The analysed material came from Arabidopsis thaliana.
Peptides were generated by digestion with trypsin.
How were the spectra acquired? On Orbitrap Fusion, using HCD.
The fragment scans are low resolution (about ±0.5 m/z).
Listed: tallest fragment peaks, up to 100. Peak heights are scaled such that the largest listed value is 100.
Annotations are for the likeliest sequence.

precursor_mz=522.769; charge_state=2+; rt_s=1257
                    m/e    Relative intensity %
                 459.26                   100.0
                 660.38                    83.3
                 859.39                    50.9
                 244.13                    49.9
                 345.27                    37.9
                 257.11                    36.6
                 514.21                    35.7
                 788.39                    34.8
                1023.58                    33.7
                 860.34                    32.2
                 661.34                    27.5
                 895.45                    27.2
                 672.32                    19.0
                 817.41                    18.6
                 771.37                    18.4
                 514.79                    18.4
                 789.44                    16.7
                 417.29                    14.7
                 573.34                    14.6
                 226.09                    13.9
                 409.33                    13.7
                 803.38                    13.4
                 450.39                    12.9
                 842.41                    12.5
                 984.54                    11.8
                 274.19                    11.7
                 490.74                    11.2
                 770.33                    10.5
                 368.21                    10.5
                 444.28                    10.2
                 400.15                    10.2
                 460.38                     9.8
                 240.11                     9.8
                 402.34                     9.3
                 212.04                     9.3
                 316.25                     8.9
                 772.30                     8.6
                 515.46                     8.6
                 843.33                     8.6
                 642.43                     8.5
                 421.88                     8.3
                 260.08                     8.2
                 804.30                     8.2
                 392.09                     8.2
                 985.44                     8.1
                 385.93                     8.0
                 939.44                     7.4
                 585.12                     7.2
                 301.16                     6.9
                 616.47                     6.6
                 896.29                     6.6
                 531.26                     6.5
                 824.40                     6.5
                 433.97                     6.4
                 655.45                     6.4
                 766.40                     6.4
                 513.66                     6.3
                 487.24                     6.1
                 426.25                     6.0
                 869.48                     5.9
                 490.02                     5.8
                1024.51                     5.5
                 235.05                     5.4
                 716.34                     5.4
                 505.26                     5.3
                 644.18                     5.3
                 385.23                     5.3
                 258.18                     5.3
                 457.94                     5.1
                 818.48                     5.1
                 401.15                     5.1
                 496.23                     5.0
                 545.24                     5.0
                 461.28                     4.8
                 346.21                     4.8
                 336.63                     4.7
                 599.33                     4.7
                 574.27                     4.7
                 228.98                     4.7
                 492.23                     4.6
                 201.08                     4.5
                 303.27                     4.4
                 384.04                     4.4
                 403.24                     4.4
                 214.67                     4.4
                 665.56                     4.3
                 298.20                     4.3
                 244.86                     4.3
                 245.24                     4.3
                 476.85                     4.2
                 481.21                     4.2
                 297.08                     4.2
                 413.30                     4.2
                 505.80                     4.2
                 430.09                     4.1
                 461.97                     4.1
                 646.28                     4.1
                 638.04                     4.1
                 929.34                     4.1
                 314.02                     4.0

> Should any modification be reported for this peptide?
No modification to report.

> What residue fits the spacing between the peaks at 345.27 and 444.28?
A difference of 99.01 is observed; it matches valine (V), residue mass 99.07.

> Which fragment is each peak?
226.09 (y(2)-H2O+) | 240.11 (b(3)-NH3+) | 244.13 (y(2)+) | 257.11 (b(3)+) | 345.27 (y(3)+) | 368.21 (b(4)-NH3+) | 385.23 (b(4)+) | 426.25 (y(4)-H2O+) | 444.28 (y(4)+) | 514.21 (precursor-H2O++) | 573.34 (y(5)+) | 574.27 (y(5)+ M+1) | 660.38 (y(6)+) | 661.34 (y(6)+ M+1) | 672.32 (a(7)+) | 771.37 (y(7)-NH3+) | 772.30 (y(7)-NH3+ M+1) | 788.39 (y(7)+) | 789.44 (y(7)+ M+1) | 842.41 (y(8)-NH3+) | 843.33 (y(8)-NH3+ M+1) | 859.39 (y(8)+) | 860.34 (y(8)+ M+1)

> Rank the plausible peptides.
ANAQSEVTPK, probability 99%